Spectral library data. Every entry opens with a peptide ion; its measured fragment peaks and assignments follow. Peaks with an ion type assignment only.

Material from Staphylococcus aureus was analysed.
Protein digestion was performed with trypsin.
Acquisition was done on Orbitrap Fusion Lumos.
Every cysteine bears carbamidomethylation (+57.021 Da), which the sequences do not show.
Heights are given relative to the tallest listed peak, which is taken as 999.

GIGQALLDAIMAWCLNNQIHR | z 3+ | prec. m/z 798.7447
143.117[382] a2,171.113[203] b2,175.118[150] y1,257.124[124] int GQA,300.155[196] int LDA,312.179[117] y2,413.240[107] int ALLD,781.403[187] y6,894.494[252] y7,1054.530[709] y8,
1240.601[872] y9,1311.633[899] y10,1442.678[999] y11,1555.752[120] y12,1741.811[160] y14
How sure: 0.99

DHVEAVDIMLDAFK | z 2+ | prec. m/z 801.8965
110.071[63] H immonium,120.080[196] F immonium,129.102[118] y1-H2O,130.086[85] y1-NH3,147.113[154] y1,225.098[170] a2,253.093[999] b2,294.185[141] y2,352.161[317] b3,480.254[96] y4,
481.205[241] b4,837.454[201] y7,952.484[180] y8,1051.544[192] y9,1251.634[275] y11,1350.688[242] y12
How sure: 0.99

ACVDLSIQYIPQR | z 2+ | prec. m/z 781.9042
175.119[90] y1,204.080[69] a2,226.119[23] int PQ,232.075[327] b2,232.111[27] int CV-CO,260.107[21] int CV,328.186[24] int VDL,331.144[47] b3,375.134[120] int CVD,383.205[144] y3-NH3,
400.231[763] y3,405.215[25] int IQY,446.171[104] b4,492.245[31] int SIQY,513.315[168] y4,531.261[28] a5,559.256[34] b5,628.276[48] b6-H2O,676.378[254] y5,741.358[22] b7-H2O,
787.409[46] y6-NH3,804.437[444] y6,917.520[419] y7,1004.552[999] y8,1099.622[31] y9-H2O,1117.635[409] y9,1214.644[24] y10-H2O,1215.631[24] y10-NH3,1232.662[797] y10,1331.730[516] y11
How sure: 0.99

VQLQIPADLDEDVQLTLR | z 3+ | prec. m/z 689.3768
175.119[150] y1,211.107[127] b2-NH3,228.134[838] b2,242.150[300] int QL,284.124[427] int PAD,288.203[88] y2,341.219[438] b3,355.234[114] int LQI,389.251[321] y3,397.209[120] int IPAD,
469.277[454] b4,483.294[104] int QLQI,502.335[436] y4,512.236[359] int PADLD,554.368[96] a5,582.362[523] b5,613.371[133] y5-NH3,630.394[926] y5,641.277[89] int PADLDE,729.462[520] y6,
844.487[775] y7,955.516[125] y8-H2O,973.529[630] y8,1070.540[152] y9-H2O,1088.557[999] y9,1201.641[135] y10,1316.664[201] y11,1387.708[86] y12,1484.754[335] y13
How sure: 0.99

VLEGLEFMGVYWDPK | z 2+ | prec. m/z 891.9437
129.103[70] y1-H2O,136.076[98] Y immonium,147.113[81] y1,171.114[73] int GL,185.165[542] a2,187.072[104] int EG,213.161[375] b2,226.156[111] y2-H2O,243.135[179] int LE,244.167[999] y2,
288.139[69] int MGV,300.157[353] int LEG,341.184[82] y3-H2O,359.195[143] y3,399.226[132] b4,429.201[79] int EGLE,465.181[225] int YWD,545.275[173] y4,708.342[385] y5,807.407[95] y6,
864.430[512] y7,995.475[363] y8,1142.540[466] y9,1271.586[412] y10,1441.689[116] y12,1442.704[162] y12 iso1,1570.746[122] y13
How sure: 0.99